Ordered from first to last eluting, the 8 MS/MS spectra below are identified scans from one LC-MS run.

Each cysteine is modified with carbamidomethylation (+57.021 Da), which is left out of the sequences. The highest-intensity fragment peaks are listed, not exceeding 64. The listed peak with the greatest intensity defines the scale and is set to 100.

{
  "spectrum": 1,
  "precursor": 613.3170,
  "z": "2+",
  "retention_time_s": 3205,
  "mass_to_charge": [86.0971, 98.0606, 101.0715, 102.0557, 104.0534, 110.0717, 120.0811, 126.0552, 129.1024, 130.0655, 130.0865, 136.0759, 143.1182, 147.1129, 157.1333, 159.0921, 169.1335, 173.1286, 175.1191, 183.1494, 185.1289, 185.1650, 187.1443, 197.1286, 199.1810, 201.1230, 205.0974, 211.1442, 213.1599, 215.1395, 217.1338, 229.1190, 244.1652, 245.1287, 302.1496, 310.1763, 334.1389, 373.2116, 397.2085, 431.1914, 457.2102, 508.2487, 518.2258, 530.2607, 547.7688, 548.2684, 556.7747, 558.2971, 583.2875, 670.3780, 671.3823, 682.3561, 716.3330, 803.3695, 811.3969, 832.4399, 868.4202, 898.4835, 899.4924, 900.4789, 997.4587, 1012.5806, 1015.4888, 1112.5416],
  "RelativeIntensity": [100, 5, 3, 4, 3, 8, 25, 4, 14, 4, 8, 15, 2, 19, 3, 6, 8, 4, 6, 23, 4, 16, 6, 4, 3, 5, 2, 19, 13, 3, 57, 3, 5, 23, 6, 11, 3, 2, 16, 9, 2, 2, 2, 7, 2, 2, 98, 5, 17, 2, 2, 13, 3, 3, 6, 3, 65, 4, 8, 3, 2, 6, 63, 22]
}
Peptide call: IPFGEVWSYK (confidence 0.99)
Explained intensity: 82%; Taxon: Photorhabdus laumondii
Peak assignments: {"Imm-L/I": 86.0971, "Imm-E": 102.0557, "Imm-F": 120.0811, "y1-H2O+": 129.1024, "y1-NH3+": 130.0865, "Imm-Y": 136.0759, "y1+": 147.1129, "Imm-W": 159.0921, "a2+": 183.1494, "internal EV-CO": 201.1230, "internal FG": 205.0974, "b2+": 211.1442, "internal PF-CO": 217.1338, "internal EV": 229.1190, "internal PF": 245.1287, "internal PFG": 302.1496, "y2+": 310.1763, "internal FGE": 334.1389, "y3+": 397.2085, "internal PFGE": 431.1914, "y8++": 508.2487, "internal PFGEV": 530.2607, "y9-H2O++": 547.7688, "y9-H2O++ M+1": 548.2684, "y9++": 556.7747, "y4+": 583.2875, "y5+": 682.3561, "internal PFGEVW": 716.3330, "y6+": 811.3969, "y7+": 868.4202, "y8+": 1015.4888, "y9+": 1112.5416}

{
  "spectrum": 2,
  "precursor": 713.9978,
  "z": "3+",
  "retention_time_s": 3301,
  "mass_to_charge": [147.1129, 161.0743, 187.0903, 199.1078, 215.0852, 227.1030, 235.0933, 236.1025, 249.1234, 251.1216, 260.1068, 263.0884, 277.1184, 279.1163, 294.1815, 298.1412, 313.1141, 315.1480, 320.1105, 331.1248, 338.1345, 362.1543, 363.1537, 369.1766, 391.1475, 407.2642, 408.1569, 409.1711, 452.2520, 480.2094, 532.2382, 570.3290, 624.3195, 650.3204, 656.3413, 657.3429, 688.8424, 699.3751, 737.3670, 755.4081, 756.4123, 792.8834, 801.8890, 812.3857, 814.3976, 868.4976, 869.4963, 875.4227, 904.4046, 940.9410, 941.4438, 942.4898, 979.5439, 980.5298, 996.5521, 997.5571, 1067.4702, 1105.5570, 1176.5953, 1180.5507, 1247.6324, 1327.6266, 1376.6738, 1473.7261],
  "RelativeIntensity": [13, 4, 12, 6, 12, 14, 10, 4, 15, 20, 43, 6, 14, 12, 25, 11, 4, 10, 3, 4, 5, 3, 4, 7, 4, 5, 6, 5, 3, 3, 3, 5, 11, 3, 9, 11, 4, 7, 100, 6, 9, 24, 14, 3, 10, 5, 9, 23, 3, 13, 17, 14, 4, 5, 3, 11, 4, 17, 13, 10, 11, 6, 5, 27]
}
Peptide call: AGMMFEPEAAYKDEYLFK (confidence 0.99)
Explained intensity: 76%; Taxon: Photorhabdus laumondii
Peak assignments: {"y1+": 147.1129, "internal EP-CO": 199.1078, "internal EP": 227.1030, "internal MM-CO": 235.0933, "internal FE-CO": 249.1234, "internal MF-CO": 251.1216, "b3+": 260.1068, "internal MM": 263.0884, "internal FE": 277.1184, "internal MF": 279.1163, "y2+": 294.1815, "internal PEA": 298.1412, "internal GMM": 320.1105, "a4+": 363.1537, "internal PEAA": 369.1766, "b4+": 391.1475, "y3+": 407.2642, "internal MFE": 408.1569, "internal PEAAY": 532.2382, "y4+": 570.3290, "y10++": 624.3195, "y11++": 688.8424, "y5+": 699.3751, "y12++": 737.3670, "y13-H2O++": 792.8834, "y13++": 801.8890, "y6+": 814.3976, "y14++": 875.4227, "y15++": 940.9410, "y15++ M+1": 941.4438, "y7+": 942.4898, "y8+": 1105.5570, "y9+": 1176.5953, "y10+": 1247.6324, "y11+": 1376.6738, "y12+": 1473.7261}
Looks chimeric with: AGDSVQLVGFGTFK (2+, m/z 713.37): b4+ 331.1248, y4+ 452.2520, y6+ 656.3413, y7+ 755.4081, y8+ 868.4976, y9+ 996.5521

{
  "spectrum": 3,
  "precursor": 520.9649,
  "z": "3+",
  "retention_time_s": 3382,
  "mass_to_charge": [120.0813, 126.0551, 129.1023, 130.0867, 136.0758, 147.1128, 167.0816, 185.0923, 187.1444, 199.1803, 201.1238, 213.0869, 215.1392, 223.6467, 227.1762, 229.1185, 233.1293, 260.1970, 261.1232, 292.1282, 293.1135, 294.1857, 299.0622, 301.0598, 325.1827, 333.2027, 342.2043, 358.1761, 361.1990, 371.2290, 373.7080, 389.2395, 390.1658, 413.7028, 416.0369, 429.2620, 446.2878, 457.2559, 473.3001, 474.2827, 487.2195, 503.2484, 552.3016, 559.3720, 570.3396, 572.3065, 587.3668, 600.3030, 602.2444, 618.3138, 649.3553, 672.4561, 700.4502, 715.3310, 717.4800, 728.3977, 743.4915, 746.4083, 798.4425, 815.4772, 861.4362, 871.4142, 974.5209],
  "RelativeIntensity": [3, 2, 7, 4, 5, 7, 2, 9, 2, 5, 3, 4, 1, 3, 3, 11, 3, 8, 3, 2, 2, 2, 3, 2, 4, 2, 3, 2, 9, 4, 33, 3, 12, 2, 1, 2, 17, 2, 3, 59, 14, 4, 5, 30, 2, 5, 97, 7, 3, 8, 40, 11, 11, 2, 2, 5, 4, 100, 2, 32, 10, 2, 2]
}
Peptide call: RGFILIDPPYELK (confidence 0.99)
Explained intensity: 92%; Taxon: Photorhabdus laumondii
Peak assignments: {"Imm-F": 120.0813, "y1-H2O+": 129.1023, "y1-NH3+": 130.0867, "Imm-Y": 136.0758, "y1+": 147.1128, "internal DP-CO": 185.0923, "internal IL-CO": 199.1803, "internal ID-CO": 201.1238, "internal DP": 213.0869, "internal IL": 227.1762, "internal ID": 229.1185, "internal PY-CO": 233.1293, "y2+": 260.1970, "internal PY": 261.1232, "internal YE": 293.1135, "b5++": 294.1857, "y5++": 325.1827, "a3+": 333.2027, "internal LID": 342.2043, "internal PPY": 358.1761, "b3+": 361.1990, "y3-H2O+": 371.2290, "y6++": 373.7080, "y3+": 389.2395, "internal PYE": 390.1658, "a4+": 446.2878, "b4-NH3+": 457.2559, "b4+": 474.2827, "internal PPYE": 487.2195, "internal PYEL": 503.2484, "y4+": 552.3016, "a5+": 559.3720, "b5-NH3+": 570.3396, "b5+": 587.3668, "internal PPYEL": 600.3030, "y5+": 649.3553, "a6+": 672.4561, "b6+": 700.4502, "y6-H2O+": 728.3977, "y6+": 746.4083, "b7+": 815.4772, "y7+": 861.4362, "y8+": 974.5209}

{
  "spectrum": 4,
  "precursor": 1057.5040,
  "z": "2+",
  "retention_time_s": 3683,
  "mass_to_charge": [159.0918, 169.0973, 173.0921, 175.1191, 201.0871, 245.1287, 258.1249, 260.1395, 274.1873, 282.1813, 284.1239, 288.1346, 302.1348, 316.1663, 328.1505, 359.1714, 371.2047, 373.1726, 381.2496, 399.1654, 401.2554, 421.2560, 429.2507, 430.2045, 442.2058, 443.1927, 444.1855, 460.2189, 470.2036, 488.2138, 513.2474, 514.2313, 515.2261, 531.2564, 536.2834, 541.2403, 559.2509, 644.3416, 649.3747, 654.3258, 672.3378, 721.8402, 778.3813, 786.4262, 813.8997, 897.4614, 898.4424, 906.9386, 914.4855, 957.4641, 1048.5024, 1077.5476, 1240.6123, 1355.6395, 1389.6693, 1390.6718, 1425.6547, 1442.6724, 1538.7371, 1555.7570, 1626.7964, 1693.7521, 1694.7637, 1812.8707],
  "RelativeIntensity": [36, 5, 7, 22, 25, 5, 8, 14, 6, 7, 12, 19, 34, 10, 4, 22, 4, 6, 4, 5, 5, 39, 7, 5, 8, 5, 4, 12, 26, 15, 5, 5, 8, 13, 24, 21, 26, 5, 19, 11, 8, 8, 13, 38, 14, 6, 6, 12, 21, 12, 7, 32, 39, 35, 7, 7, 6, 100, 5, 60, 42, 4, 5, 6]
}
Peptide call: AETWALSDYYQHLDFVR (confidence 0.99)
Explained intensity: 87%; Taxon: Photorhabdus laumondii
Peak assignments: {"Imm-W": 159.0918, "a2+": 173.0921, "y1+": 175.1191, "b2+": 201.0871, "internal WA": 258.1249, "internal TW-CO": 260.1395, "y2+": 274.1873, "b3-H2O+": 284.1239, "internal TW": 288.1346, "b3+": 302.1348, "internal TWA": 359.1714, "internal WAL": 371.2047, "y3+": 421.2560, "a4+": 460.2189, "b4-H2O+": 470.2036, "b4+": 488.2138, "internal HLDF": 513.2474, "a5+": 531.2564, "y4+": 536.2834, "b5-H2O+": 541.2403, "b5+": 559.2509, "a6+": 644.3416, "b6-H2O+": 654.3258, "b6+": 672.3378, "y11++": 721.8402, "y12++": 778.3813, "y6+": 786.4262, "y13++": 813.8997, "y7-NH3+": 897.4614, "y14++": 906.9386, "y7+": 914.4855, "y15++": 957.4641, "precursor-H2O++": 1048.5024, "y8+": 1077.5476, "y9+": 1240.6123, "y10+": 1355.6395, "y11-NH3+": 1425.6547, "y11+": 1442.6724, "y12-NH3+": 1538.7371, "y12+": 1555.7570, "y13+": 1626.7964, "b14+": 1693.7521, "b14+ M+1": 1694.7637, "y14+": 1812.8707}

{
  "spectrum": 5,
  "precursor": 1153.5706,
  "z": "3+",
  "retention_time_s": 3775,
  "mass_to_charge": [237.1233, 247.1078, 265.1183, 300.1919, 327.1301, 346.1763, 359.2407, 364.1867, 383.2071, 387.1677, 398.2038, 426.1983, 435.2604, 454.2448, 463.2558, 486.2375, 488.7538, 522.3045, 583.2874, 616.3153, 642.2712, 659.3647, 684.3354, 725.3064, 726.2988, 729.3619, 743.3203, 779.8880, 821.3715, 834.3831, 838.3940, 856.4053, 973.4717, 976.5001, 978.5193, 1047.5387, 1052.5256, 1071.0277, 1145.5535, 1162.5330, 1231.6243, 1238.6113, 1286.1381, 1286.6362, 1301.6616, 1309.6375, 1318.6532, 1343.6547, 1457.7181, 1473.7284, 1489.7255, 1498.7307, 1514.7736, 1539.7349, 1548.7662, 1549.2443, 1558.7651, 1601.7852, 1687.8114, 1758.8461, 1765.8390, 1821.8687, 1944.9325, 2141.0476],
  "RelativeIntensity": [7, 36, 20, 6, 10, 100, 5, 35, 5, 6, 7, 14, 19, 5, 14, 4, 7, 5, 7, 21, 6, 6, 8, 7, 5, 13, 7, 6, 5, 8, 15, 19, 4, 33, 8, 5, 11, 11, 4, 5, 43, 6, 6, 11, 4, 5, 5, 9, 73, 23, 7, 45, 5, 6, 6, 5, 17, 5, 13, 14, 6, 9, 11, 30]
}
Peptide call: YTVVPDNVSETLPAWVETPEPSAPGYHYALR (confidence 0.90)
Explained intensity: 75%; Taxon: Photorhabdus laumondii
Peak assignments: {"a2+": 237.1233, "b2-H2O+": 247.1078, "b2+": 265.1183, "internal TVV": 300.1919, "internal PDN": 327.1301, "b3-H2O+": 346.1763, "y3+": 359.2407, "b3+": 364.1867, "internal VPDN": 426.1983, "a4+": 435.2604, "internal PAWV": 454.2448, "b4+": 463.2558, "internal AWVE": 486.2375, "y8++": 488.7538, "y4+": 522.3045, "internal PAWVE": 583.2874, "y11++": 616.3153, "internal PDNVSE": 642.2712, "y5+": 659.3647, "internal PAWVET": 684.3354, "y13++": 729.3619, "y14++": 779.8880, "y8+": 976.5001, "y9+": 1047.5387, "y19++": 1071.0277, "y11+": 1231.6243, "y23++": 1286.1381, "y23++ M+1": 1286.6362, "b12+": 1318.6532, "y13+": 1457.7181, "y27-H2O++": 1489.7255, "y27++": 1498.7307, "y28-NH3++": 1539.7349, "y14+": 1558.7651, "y15+": 1687.8114, "y19+": 2141.0476}

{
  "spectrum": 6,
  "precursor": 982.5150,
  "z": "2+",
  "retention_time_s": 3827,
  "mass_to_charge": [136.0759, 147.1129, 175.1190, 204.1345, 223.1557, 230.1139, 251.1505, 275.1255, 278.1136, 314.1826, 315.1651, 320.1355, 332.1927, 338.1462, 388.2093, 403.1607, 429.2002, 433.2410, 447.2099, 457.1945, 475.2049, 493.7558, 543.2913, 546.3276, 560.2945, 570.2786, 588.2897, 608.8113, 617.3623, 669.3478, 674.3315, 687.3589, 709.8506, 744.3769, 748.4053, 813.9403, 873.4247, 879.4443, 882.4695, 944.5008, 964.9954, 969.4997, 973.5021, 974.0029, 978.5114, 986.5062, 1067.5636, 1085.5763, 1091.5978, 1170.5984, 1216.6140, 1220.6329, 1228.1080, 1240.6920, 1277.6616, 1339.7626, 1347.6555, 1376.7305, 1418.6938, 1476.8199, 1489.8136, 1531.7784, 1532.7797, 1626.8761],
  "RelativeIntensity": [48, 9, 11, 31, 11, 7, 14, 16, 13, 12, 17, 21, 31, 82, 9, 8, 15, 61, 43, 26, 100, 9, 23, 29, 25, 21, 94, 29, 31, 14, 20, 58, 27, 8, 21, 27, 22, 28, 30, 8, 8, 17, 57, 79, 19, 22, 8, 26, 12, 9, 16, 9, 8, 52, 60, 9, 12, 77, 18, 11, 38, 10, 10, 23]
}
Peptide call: EAHHIVGEIVMMALTQGK (confidence 0.90)
Explained intensity: 87%; Taxon: Photorhabdus laumondii
Peak assignments: {"y1+": 147.1129, "y2+": 204.1345, "internal HI-CO": 223.1557, "internal TQ": 230.1139, "internal HI": 251.1505, "internal HH": 275.1255, "y3-H2O+": 314.1826, "y3-NH3+": 315.1651, "b3-H2O+": 320.1355, "y3+": 332.1927, "b3+": 338.1462, "internal HHI": 388.2093, "y4+": 433.2410, "a4+": 447.2099, "b4-H2O+": 457.1945, "b4+": 475.2049, "b9++": 493.7558, "b10++": 543.2913, "y5+": 546.3276, "a5+": 560.2945, "b5-H2O+": 570.2786, "b5+": 588.2897, "b11++": 608.8113, "y6+": 617.3623, "b6-H2O+": 669.3478, "b12++": 674.3315, "b6+": 687.3589, "b13++": 709.8506, "b7+": 744.3769, "y7+": 748.4053, "y15++": 813.9403, "b8+": 873.4247, "y8+": 879.4443, "y16++": 882.4695, "precursor-H2O++": 973.5021, "precursor-NH3++": 974.0029, "y9+": 978.5114, "b9+": 986.5062, "b10-H2O+": 1067.5636, "b10+": 1085.5763, "y10+": 1091.5978, "b11+": 1216.6140, "y11+": 1220.6329, "y12+": 1277.6616, "b12+": 1347.6555, "y13+": 1376.7305, "b13+": 1418.6938, "y14+": 1489.8136, "b14+": 1531.7784, "b14+ M+1": 1532.7797, "y15+": 1626.8761}

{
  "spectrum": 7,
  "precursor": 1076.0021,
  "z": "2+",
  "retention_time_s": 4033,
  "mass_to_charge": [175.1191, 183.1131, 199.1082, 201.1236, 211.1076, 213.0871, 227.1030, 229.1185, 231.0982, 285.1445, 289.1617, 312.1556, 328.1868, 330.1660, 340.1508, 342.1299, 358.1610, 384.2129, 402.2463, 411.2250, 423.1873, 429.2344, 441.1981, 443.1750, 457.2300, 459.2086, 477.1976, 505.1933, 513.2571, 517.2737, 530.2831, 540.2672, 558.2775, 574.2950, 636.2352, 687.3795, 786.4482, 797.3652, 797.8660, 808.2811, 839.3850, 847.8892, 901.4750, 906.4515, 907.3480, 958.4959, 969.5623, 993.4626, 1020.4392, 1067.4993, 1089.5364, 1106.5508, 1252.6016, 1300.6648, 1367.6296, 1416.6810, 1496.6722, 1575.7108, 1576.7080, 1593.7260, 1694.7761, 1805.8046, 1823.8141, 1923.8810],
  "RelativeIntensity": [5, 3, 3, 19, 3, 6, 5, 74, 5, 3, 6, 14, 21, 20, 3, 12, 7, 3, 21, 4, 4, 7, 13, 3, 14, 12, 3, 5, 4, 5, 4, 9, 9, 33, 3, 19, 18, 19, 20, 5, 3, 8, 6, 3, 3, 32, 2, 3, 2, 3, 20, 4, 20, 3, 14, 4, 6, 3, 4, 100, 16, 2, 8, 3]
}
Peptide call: VEVETPEDYMGDVIGDLNR (confidence 0.99)
Explained intensity: 90%; Taxon: Photorhabdus laumondii
Peak assignments: {"y1+": 175.1191, "internal TP": 199.1082, "a2+": 201.1236, "b2-H2O+": 211.1076, "internal ET-H2O": 213.0871, "internal PE": 227.1030, "b2+": 229.1185, "internal ET": 231.0982, "y2+": 289.1617, "internal VET-H2O": 312.1556, "b3+": 328.1868, "internal VET": 330.1660, "internal EVE-H2O": 340.1508, "internal PED": 342.1299, "internal EVE": 358.1610, "y3+": 402.2463, "a4+": 429.2344, "internal TPED": 443.1750, "b4+": 457.2300, "internal EVET": 459.2086, "internal PEDY": 505.1933, "y4+": 517.2737, "a5+": 530.2831, "b5-H2O+": 540.2672, "b5+": 558.2775, "y5+": 574.2950, "internal PEDYM": 636.2352, "y6+": 687.3795, "y7+": 786.4482, "y14++": 797.3652, "y14++ M+1": 797.8660, "y15++": 847.8892, "y8+": 901.4750, "y9+": 958.4959, "y10+": 1089.5364, "y11+": 1252.6016, "y12+": 1367.6296, "y13+": 1496.6722, "y14-H2O+": 1575.7108, "y14-NH3+": 1576.7080, "y14+": 1593.7260, "y15+": 1694.7761, "y16-H2O+": 1805.8046, "y16+": 1823.8141}

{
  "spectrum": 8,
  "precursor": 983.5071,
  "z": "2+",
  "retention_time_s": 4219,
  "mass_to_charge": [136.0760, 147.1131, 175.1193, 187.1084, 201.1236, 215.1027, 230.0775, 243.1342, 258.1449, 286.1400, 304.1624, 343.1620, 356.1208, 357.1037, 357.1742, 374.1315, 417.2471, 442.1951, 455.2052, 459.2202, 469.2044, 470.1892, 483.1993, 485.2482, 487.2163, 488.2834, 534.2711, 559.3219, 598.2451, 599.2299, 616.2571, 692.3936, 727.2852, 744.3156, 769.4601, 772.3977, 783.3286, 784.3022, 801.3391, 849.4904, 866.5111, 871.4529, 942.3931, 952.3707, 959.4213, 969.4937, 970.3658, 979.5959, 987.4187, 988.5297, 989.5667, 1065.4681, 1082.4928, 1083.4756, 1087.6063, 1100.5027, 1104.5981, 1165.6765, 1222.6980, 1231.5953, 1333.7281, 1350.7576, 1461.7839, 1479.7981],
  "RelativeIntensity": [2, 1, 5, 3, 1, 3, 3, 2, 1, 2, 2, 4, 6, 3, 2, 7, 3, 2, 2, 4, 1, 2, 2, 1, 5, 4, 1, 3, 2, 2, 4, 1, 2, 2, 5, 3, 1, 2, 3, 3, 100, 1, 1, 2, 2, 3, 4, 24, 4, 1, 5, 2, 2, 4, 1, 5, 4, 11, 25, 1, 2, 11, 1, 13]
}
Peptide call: DNSGIEQGWLPPLAAIER (confidence 0.99)
Explained intensity: 83%; Taxon: Photorhabdus laumondii
Peak assignments: {"y1+": 175.1193, "b2+": 230.0775, "internal IE": 243.1342, "internal SGI": 258.1449, "y2+": 304.1624, "b4-H2O+": 356.1208, "b4-NH3+": 357.1037, "b4+": 374.1315, "y3+": 417.2471, "a5+": 459.2202, "b5-H2O+": 469.2044, "b5-NH3+": 470.1892, "internal QGWL": 485.2482, "b5+": 487.2163, "y4+": 488.2834, "y5+": 559.3219, "b6-H2O+": 598.2451, "b6-NH3+": 599.2299, "b6+": 616.2571, "b7-NH3+": 727.2852, "b7+": 744.3156, "y7+": 769.4601, "b8-H2O+": 783.3286, "b8+": 801.3391, "y8-NH3+": 849.4904, "y8+": 866.5111, "a9+": 959.4213, "y9+": 979.5959, "b9+": 987.4187, "b10-H2O+": 1082.4928, "b10-NH3+": 1083.4756, "b10+": 1100.5027, "y10+": 1165.6765, "y11+": 1222.6980, "y12-NH3+": 1333.7281, "y12+": 1350.7576, "y13-H2O+": 1461.7839, "y13+": 1479.7981}

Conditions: Sample from Photorhabdus laumondii. The peptides come from proteins digested with trypsin. For these measurements the instrument was Q Exactive.